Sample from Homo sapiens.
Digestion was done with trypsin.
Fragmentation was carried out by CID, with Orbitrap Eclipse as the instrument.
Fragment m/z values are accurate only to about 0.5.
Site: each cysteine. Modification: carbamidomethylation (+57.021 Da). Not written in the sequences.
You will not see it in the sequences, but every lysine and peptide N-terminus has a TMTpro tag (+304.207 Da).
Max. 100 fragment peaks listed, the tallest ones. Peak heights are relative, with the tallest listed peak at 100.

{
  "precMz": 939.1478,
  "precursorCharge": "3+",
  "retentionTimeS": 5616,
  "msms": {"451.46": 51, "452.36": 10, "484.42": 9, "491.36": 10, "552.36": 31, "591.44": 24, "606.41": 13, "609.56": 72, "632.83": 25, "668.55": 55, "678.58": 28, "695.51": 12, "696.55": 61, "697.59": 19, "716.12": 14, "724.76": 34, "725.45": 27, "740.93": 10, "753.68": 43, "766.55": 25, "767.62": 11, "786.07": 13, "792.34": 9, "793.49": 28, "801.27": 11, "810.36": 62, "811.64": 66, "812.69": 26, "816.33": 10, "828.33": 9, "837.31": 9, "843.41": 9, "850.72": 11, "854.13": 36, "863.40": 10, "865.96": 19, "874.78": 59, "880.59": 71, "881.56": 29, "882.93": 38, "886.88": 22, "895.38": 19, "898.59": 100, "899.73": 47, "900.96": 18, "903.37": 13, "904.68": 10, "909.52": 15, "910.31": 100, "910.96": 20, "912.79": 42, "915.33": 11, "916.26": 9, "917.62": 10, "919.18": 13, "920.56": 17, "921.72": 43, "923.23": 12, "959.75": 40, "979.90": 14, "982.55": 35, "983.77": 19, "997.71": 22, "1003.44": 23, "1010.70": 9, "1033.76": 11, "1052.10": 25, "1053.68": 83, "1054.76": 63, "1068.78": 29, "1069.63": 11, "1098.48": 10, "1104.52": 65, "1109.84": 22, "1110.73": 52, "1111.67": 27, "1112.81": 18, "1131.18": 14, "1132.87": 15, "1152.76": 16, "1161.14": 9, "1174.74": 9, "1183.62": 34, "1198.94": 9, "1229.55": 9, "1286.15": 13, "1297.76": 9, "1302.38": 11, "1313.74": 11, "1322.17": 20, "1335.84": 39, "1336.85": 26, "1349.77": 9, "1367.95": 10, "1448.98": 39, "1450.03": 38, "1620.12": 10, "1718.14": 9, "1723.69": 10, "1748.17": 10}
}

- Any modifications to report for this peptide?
  No, nothing to report.

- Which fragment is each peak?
  451.46 [y1 +K], 552.36 [y2 +T], 609.56 [y3 +G], 696.55 [y4 +S], 811.64 [y5 +D], 898.59 [y6 +S], 997.71 [y7 +V], 1068.78 [y8 +A], 1367.95 [y11 +GLE], 917.62 [y17(2+)], 606.41 [b3 +SVD], 766.55 [b4 +C], 1053.68 [b7 +SEA], 1110.73 [b8 +G], 1335.84 [b11 +PGA], 668.55 [b11(2+)], 1448.98 [b12 +L], 753.68 [b13(2+) +G], 810.36 [b14(2+) +L], 874.78 [b15(2+) +E], 910.31 [b16(2+) +A], 959.75 [b17(2+) +V], 1003.44 [b18(2+) +S], 1104.52 [b20(2+) +DS], 1132.87 [b21(2+) +G], 678.58 [y4-H2O], 716.12 [b12-H2O(2+)], 801.27 [b14-H2O(2+)], 452.36 [y1 13C], 697.59 [y4 13C], 767.62 [b4 13C], 812.69 [y5 13C], 899.73 [y6 13C], 1054.76 [b7 13C], 1069.63 [y8 13C], 1111.67 [b8 13C], 1336.85 [b11 13C], 1450.03 [b12 13C]

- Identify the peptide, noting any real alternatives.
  {"SVDCSEAGPGALGLEAVSDSGTK": "secure"}

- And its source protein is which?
  Filamin-B (FLNB, O75369), residues 1155 to 1177.